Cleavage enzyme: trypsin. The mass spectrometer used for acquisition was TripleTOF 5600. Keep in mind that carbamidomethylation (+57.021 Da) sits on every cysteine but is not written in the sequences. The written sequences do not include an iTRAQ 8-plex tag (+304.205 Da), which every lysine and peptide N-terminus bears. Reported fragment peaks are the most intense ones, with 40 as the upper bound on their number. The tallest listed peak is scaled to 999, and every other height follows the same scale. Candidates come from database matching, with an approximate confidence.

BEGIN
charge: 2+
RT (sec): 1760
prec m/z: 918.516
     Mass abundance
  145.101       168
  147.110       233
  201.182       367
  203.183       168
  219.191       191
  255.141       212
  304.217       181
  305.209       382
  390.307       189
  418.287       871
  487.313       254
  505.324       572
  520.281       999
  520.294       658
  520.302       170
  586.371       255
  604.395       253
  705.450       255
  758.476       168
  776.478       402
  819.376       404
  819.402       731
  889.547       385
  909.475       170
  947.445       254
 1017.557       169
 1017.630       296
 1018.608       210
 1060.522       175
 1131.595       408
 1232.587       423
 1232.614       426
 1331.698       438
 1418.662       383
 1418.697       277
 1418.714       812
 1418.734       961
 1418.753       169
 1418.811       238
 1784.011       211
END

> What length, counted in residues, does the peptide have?
14 amino acid residues.

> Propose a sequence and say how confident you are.
ISVTALQPSDTFPR
Chance of being right: 0.99
Lower-ranked matches: none

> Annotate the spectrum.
[(255.141, "y2-17"), (390.307, "a1"), (487.313, "b2-18"), (505.324, "b2"), (520.294, "y4"), (604.395, "b3"), (705.450, "b4"), (758.476, "b5-18"), (776.478, "b5"), (819.402, "y7"), (947.445, "y8"), (1017.630, "b7"), (1060.522, "y9"), (1131.595, "y10"), (1232.614, "y11"), (1331.698, "y12"), (1418.734, "y13")]

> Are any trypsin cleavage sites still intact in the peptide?
None.

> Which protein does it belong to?
Glycine cleavage system P protein (Ahy_B06g085827, A0A444YVR3), residues 71 to 84; it is shared, with other genes numbering 1.